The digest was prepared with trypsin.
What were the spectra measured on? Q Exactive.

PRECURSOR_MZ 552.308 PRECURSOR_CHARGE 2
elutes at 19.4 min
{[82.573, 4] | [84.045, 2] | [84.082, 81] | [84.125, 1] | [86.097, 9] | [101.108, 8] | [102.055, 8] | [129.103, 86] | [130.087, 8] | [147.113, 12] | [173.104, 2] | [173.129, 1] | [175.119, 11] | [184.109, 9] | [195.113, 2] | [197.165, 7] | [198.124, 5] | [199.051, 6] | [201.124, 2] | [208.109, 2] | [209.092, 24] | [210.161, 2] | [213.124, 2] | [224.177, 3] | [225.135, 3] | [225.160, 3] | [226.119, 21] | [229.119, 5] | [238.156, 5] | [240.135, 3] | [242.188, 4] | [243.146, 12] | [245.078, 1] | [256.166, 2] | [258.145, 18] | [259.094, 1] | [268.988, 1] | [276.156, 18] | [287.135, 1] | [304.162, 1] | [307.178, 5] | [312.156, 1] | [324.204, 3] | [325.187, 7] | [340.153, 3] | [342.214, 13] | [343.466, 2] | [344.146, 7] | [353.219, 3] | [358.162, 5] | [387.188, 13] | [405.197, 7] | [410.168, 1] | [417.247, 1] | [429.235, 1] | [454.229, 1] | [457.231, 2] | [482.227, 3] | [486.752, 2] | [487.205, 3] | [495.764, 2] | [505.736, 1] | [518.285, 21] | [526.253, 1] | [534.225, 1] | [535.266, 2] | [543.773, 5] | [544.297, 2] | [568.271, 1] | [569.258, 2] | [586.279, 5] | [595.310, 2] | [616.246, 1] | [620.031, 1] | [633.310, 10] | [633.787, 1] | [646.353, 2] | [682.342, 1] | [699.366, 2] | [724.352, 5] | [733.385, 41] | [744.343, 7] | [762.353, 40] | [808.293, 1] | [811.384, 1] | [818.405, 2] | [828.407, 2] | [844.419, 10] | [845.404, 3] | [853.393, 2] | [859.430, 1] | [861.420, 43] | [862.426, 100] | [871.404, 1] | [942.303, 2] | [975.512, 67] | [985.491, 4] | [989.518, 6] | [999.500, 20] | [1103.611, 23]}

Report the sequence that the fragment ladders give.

For the precursor at m/z 552.308 in charge state 2+, the neutral mass is 1102.601 Da.

y series (read from the C-terminus; start 19.018, water plus a proton):
y1 175.119: +156.101 = R
y2 304.162: +129.043 = E
y3 417.247: +113.085 = L/I
y5 646.353: +229.106 = a gap that may be Q + T (this step gives no order)
y6 733.385: +87.032 = S
y7 862.426: +129.041 = E
y8 975.512: +113.086 = L/I
Interval from the last y ion to the full peptide (MH+): 128.10 = K

What the steps support is KLES[gap 229.106]LER; they leave the rest open. Mass does not tell L from I, so L stands for either.

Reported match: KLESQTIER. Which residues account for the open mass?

- QT: calculated 229.106, observed 229.106
Its calculated mass is 1102.598 Da, and the precursor gives 1102.601.

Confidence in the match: 0.99
Peak assignments:
* 84.045 = imm E-H2O
* 84.082 = imm K-NH3
* 86.097 = imm L/I
* 101.108 = a1+
* 102.055 = imm E
* 175.119 = y1+
* 224.177 = b2-H2O+
* 225.160 = b2-NH3+
* 242.188 = b2+
* 287.135 = y2-NH3+
* 304.162 = y2+
* 353.219 = b3-H2O+
* 417.247 = y3+
* 646.353 = y5+
* 733.385 = y6+
* 844.419 = y7-H2O+
* 845.404 = y7-NH3+
* 862.426 = y7+
* 975.512 = y8+
* 1103.611 = parent+
Probably co-isolated: NKVEDIEEK/2 at m/z 552.28, with y1+ 147.113, b2+ 243.146, y2+ 276.156, b3+ 342.214, y3+ 405.197, y4+ 518.285, y5+ 633.310, b6+ 699.366, y6+ 762.353, b7+ 828.407, y7+ 861.420, y8+ 989.518